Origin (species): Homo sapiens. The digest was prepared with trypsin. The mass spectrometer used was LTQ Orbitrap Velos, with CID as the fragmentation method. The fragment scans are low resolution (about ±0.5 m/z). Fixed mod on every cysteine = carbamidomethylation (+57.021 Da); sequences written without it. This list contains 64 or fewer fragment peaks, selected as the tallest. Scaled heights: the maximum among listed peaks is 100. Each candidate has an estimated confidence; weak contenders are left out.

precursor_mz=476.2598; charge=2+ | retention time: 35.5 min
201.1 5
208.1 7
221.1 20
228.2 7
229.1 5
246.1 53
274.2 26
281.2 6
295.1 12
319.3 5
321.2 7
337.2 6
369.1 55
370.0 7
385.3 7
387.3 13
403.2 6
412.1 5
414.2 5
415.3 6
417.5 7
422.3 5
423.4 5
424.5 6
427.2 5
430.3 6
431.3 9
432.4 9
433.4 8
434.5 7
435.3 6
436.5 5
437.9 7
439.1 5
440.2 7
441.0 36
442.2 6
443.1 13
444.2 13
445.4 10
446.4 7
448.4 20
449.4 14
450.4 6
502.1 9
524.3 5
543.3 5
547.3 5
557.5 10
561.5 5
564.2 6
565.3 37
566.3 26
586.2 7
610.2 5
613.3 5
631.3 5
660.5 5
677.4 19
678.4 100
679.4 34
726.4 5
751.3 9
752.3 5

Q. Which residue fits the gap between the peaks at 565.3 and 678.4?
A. Subtraction gives 113.1, which matches the residue mass of leucine or isoleucine (L/I) (113.1).

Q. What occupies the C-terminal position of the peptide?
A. The residue is lysine (K).

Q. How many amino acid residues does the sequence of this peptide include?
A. The peptide has 8 residues.

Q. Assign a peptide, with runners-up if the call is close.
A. CIIVEEGK[Label:2H(4)] (fairly high)

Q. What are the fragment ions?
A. 208.1 (y2+), 337.2 (y3+), 565.3 (y5+), 678.4 (y6+), 274.2 (b2+), 387.3 (b3+), 660.5 (y6-H2O+), 369.1 (b3-H2O+), 726.4 (b6-H2O+), 246.1 (a2+), 370.0 (b3-H2O+ iso1), 679.4 (y6+ iso1)

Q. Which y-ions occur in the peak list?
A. y2, y3, y5 and y6.

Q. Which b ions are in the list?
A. b2 and b3.

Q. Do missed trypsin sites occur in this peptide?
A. No site was missed.

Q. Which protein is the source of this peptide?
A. Destrin (DSTN, P60981), residues 46 to 53.